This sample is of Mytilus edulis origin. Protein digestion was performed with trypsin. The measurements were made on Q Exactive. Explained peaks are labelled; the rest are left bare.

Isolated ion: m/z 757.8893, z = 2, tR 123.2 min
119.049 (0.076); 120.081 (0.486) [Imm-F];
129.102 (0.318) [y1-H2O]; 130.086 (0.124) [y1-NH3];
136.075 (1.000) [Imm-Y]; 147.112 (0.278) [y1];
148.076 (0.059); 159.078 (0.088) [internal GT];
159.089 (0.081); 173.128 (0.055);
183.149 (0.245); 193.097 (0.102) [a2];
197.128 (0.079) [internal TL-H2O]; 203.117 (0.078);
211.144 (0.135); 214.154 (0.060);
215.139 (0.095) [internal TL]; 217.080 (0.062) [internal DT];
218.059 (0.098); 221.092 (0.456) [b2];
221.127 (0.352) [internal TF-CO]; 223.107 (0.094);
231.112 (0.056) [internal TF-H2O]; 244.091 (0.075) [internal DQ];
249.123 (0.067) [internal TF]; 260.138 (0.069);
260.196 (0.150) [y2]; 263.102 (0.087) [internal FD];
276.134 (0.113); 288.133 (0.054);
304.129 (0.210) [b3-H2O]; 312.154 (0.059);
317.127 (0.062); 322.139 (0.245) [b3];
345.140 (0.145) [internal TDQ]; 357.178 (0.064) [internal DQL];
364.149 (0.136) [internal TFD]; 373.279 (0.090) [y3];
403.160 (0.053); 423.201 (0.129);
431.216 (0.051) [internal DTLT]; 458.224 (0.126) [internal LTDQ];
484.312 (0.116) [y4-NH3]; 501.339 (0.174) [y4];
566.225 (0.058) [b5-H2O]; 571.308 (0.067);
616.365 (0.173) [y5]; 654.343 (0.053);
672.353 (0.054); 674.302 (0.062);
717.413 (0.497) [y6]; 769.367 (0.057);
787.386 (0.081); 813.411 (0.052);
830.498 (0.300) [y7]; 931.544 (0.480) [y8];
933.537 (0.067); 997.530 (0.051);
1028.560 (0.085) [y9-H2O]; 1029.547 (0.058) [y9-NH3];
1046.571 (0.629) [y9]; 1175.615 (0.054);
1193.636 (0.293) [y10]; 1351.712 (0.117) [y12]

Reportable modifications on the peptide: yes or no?
No modification to report.

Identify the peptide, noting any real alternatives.
YGTFDTLTDQLLK, probability 0.99

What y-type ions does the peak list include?
y1, y2, y3, y4, y5, y6, y7, y8, y9, y10 and y12.